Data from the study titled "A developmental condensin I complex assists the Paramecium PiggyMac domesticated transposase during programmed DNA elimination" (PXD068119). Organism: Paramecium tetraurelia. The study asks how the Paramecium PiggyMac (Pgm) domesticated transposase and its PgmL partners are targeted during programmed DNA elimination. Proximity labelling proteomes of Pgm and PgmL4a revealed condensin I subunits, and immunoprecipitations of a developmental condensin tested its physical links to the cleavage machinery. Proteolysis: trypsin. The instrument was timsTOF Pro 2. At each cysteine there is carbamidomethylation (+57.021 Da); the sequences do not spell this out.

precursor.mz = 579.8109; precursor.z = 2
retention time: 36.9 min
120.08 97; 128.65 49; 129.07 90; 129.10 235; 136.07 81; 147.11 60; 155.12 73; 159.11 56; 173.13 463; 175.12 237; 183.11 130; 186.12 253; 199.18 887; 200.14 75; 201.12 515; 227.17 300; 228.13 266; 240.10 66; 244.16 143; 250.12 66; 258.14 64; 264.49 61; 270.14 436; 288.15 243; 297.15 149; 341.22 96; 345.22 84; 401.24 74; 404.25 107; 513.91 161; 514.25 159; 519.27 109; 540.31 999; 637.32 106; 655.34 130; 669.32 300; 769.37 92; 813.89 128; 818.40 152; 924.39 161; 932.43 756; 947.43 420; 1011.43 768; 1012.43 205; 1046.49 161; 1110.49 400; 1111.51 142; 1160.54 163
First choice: LLNYDPAQPK (prob. 99%)
PTMs: none
Calculated mass: 1157.6081 Da
Cleavages seen: 6 of 9
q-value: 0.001
Source protein: Myb-like domain-containing protein (GSPATT00008434001, A0CMD8)
Position in protein: 334-343
Measured neutral mass: 1157.607 Da
Residues whose order the peaks leave open: P6-Q8
Fragment ions:
m/z 129.10: y1-H2O
m/z 136.07: Imm-Y
m/z 147.11: y1
m/z 199.18: a2
m/z 227.17: b2
m/z 244.16: y2
m/z 297.15: int PAQ
m/z 341.22: b3
m/z 540.31: y5
m/z 637.32: y6-H2O
m/z 655.34: y6
m/z 818.40: y7
m/z 932.43: y8
Looks chimeric with: ISSLLNVSM[+15.9949]EEDKEK, charge 3, m/z 579.96; its peaks: b2 201.12, b3 288.15, b4 401.24, y3 404.25, y4 519.27, y7 924.39, y9 1110.49